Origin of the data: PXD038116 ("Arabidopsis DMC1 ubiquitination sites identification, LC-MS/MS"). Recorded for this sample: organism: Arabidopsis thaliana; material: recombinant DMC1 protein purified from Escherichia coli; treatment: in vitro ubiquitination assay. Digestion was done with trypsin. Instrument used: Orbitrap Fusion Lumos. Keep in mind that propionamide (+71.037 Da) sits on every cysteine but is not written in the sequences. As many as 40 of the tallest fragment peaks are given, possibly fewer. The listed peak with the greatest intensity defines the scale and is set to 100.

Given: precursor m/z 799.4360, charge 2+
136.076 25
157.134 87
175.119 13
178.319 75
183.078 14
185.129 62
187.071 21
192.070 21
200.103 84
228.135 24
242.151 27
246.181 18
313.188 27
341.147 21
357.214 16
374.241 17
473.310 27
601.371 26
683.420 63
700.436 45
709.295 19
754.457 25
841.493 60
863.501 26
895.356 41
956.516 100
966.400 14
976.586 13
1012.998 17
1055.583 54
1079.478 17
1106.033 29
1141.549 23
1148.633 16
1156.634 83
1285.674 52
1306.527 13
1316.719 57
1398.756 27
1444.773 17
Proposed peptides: {"AQLETVDSAPVQALR": "99%"}
Explained intensity: 44% | Bonds covered: 9 of 14 | Neutral mass: 1596.857 Da | Order not fixed by the main ion series: A1-Q2, P10-L14
Matched peaks:
| m/z | ion |
|---|---|
| 175.119 | y1 |
| 183.078 | b2-NH3 |
| 200.103 | b2 |
| 228.135 | int. VQ |
| 313.188 | b3 |
| 683.420 | y6 |
| 754.457 | y7 |
| 841.493 | y8 |
| 956.516 | y9 |
| 1055.583 | y10 |
| 1156.634 | y11 |
| 1285.674 | y12 |
| 1398.756 | y13 |
Likely co-fragmented peptide: LAGEGEAGEHGAPAGDLYVQVQVK (3+), giving b2 185.129, b3 242.151, y2 246.181, y3 374.241, y4 473.310, y5 601.371, y6 700.436, y7 863.501, y8 976.586, b12 1079.478, y10 1148.633, y12 1316.719, y14 1444.773